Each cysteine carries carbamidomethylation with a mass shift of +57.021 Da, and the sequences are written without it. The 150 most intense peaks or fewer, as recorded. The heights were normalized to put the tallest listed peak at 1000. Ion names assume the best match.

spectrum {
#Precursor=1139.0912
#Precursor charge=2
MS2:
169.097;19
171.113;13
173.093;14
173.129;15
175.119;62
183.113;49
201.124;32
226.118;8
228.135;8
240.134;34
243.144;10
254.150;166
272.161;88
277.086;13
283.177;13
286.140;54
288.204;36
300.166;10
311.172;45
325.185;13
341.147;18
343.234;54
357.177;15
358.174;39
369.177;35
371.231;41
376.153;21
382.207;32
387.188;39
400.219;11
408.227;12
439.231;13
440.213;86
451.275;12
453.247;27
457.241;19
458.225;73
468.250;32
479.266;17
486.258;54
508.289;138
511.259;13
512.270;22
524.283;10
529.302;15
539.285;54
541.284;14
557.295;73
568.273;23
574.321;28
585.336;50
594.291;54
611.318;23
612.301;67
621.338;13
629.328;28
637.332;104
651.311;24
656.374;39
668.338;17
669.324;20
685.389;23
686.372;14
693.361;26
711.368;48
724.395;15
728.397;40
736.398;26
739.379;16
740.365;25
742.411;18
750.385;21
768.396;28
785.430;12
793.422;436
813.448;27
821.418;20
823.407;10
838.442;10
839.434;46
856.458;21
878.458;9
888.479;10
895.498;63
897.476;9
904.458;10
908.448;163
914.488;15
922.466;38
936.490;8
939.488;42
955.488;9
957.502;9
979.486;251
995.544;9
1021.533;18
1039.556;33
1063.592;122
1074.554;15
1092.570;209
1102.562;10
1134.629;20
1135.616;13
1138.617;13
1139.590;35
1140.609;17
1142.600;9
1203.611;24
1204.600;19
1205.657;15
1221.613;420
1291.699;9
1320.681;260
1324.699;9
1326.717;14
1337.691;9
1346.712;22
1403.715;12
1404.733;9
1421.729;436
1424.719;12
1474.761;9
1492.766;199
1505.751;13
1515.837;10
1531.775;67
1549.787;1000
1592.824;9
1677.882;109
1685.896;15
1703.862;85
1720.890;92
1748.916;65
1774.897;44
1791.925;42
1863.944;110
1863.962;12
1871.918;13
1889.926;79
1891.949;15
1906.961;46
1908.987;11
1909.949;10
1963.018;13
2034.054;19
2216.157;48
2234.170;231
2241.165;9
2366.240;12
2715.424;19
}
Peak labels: 175.119 y1 | 288.204 y2 | 508.289 y4 | 637.332 y5 | 736.398 y6 | 793.422 y7 | 908.448 y8 | 979.486 y9 | 1092.570 y10 | 1221.613 y11 | 1320.681 y12 | 1421.729 y13 | 711.368 y13^2 | 1492.766 y14 | 1549.787 y15 | 1720.890 y16 | 1791.925 y17 | 1906.961 y18 | 201.124 b2 | 272.161 b3 | 371.231 b4 | 486.258 b5 | 557.295 b6 | 728.397 b7 | 856.458 b9 | 957.502 b10 | 1074.554 y10-18 | 1203.611 y11-18 | 1403.715 y13-18 | 1474.761 y14-18 | 1531.775 y15-18 | 1703.862 y16-17 | 1774.897 y17-17 | 1889.926 y18-17 | 183.113 b2-18 | 254.150 b3-18 | 468.250 b5-18 | 539.285 b6-18 | 768.396 b8-17 | 838.442 b9-18 | 839.434 b9-17 | 939.488 b10-18 | 173.129 a2 | 343.234 a4 | 529.302 a6 | 171.113 int(AV) | 173.093 int(TA) | 243.144 int(AK(carb)) | 286.140 int(AVD) | 300.166 int(AK(carb)G) | 357.177 int(AVDA) | 358.174 int(DAK(carb)) | 387.188 int(TAVD) | 457.241 int(VDAK(carb))
Proposed sequence: VTAVDAK(carb)GATVELADGVEGYLR - probable
Elemental formula: C98H161N27O35; Precursor error: +1.3 ppm; Bonds covered: 19 of 21; From protein: 30S ribosomal protein S1 (rpsA, A0A144M1H7); Protein positions: 458-479; Residues whose order the peaks leave open: V1-T2, G19-Y20

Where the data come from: Species: Enterobacter cloacae. Sample conditions: strain: ATCC 23355; material: cell lysate; extract: streptavidin enrichment of click-labelled proteins. The digestion used trypsin. Acquisition instrument: Q Exactive Plus. These are deconvoluted peaks, so an ion of higher charge, the precursor included, can appear at its 1+ m/z.